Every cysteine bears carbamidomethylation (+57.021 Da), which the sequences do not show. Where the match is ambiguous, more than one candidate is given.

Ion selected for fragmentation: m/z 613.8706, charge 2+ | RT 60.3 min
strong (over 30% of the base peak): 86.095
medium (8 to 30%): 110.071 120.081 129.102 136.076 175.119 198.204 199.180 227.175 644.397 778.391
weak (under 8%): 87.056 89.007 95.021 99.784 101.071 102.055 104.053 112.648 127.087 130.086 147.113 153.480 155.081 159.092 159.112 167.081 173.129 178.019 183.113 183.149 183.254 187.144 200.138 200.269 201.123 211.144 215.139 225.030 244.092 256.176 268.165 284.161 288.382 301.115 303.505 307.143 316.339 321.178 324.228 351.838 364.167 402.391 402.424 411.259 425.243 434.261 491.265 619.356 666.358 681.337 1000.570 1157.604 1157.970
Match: LLENLPILSSK
Match confidence: secure, 98%
Close rivals: none close
Elemental formula: C56H99N13O17
Calculated mass: 1225.7282 Da
Precursor error: -1.3 ppm
Share of listed intensity explained: 55%
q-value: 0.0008
Measured neutral mass: 1225.727 Da
Stretches of unproven order: E3-L5, P6-I7
Peak annotations:
mz,ion
86.095,imm L/I
87.056,imm N
102.055,imm E
129.102,y1-H2O
130.086,y1-NH3
147.113,y1
173.129,internal-LS-CO
183.113,internal-LS-H2O
183.149,internal-LP-CO
199.180,a2
201.123,internal-LS
211.144,internal-LP
227.175,b2
244.092,internal-EN
321.178,y3
324.228,internal-LPI
411.259,internal-PILS
434.261,y4
644.397,y6
1000.570,y9

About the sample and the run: Sample organism: Schistosoma mansoni. Recorded for this sample: material: esophageal fragment; time: adult, 45 days after mouse infection. Enzyme: trypsin.